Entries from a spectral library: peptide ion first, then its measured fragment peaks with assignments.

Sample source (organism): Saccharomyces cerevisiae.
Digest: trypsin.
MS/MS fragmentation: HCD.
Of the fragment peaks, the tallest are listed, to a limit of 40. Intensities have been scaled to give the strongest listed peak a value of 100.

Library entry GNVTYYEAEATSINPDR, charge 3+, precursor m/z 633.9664
101.071 27
102.055 27 Imm-E
110.072 22
120.081 31
127.051 20
129.103 28
136.076 62 Imm-Y
147.113 33
159.092 20
172.072 79 b2
173.128 21
175.120 76 y1
185.129 22
187.145 22
199.181 73
201.125 41
215.140 20
227.176 74
229.119 29
237.123 34
293.113 21
349.173 21
387.201 44 y3
449.215 32
450.222 51
501.243 50 y4
614.323 38 y5
616.318 30
701.360 56 y6
709.327 31
710.334 38
724.349 31
802.408 45 y7
824.354 45
825.360 61
873.450 34 y8
925.412 38
926.404 100
1039.493 86
1073.530 20 y10
Estimated probability: 99%

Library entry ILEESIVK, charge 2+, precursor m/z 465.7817
119.050 4
120.081 4
129.103 22 y1-H2O
130.066 7
130.087 5 y1-NH3
136.076 100
143.118 4
147.113 14 y1
159.092 7
175.120 5
192.103 22
199.181 20 a2
201.125 4
227.177 5 b2
237.125 14
246.183 5 y2
272.125 7
273.132 7
294.183 12
371.197 4
393.251 5
394.255 5
401.218 6
441.200 5
446.303 4 y4
459.210 4 int. LEES
549.343 3
550.345 5
575.342 5 y5
600.348 3
664.371 7
665.371 14
687.379 7
704.385 19 y6
730.440 3
765.422 4
766.420 16
817.469 14 y7
850.446 3
851.448 5
Estimated probability: 99%

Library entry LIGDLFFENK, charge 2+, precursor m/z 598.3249
110.072 7
120.081 14 Imm-F
129.103 14 y1-H2O
143.119 38 int. IG-CO
147.114 8 y1
159.093 9
171.113 13 int. IG
175.120 13
199.182 100 a2
226.120 6
227.176 13 b2
257.141 6
261.157 23 y2
286.141 17 int. IGD
345.226 8
370.161 6
372.189 9 y3-H2O
390.201 11 y3
419.697 9
433.210 11 int. GDLF
474.270 8
476.235 8 y8-H2O^2
511.755 39
537.270 23 y4
538.745 6
547.748 34
580.278 6
596.265 5
605.278 5
660.795 5
684.339 18 y5
700.366 67
753.831 10
762.842 15
797.413 15
798.404 7
812.376 11
952.451 6 y8-NH3
969.472 59 y8
1082.556 7 y9
Estimated probability: 99%